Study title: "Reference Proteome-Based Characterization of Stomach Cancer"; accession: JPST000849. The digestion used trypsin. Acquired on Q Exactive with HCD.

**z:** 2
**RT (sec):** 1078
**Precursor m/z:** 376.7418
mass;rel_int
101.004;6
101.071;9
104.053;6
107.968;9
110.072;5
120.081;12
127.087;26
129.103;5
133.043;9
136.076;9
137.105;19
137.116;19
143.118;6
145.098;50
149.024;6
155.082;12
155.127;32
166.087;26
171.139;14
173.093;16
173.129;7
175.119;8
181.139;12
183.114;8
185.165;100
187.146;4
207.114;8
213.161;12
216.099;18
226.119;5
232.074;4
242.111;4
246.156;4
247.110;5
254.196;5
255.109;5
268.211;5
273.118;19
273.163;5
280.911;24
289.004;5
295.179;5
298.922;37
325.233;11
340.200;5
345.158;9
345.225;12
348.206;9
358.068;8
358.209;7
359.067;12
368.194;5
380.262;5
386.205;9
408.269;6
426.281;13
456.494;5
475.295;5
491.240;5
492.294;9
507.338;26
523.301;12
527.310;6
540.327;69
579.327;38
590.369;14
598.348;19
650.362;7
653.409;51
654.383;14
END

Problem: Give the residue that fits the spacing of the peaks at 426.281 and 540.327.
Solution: The interval measures 114.046 and matches asparagine (N), residue mass 114.043.

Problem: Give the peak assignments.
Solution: 155.127: y1 +K(+8.01) | 268.211: y2 +I | 325.233: y3 +G | 426.281: y4 +T | 540.327: y5 +N | 653.409: y6 +I | 213.161: b2 +VI | 137.116: y1-18 | 408.269: y4-18 | 523.301: y5-17 | 185.165: a2 | 255.109: internal NTG-18 | 273.118: internal NTG | 386.205: internal INTG

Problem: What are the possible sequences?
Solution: VINTGIK(+8.01)
Match probability: 0.99
Other contenders: none

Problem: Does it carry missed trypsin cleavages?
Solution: The peptide contains none.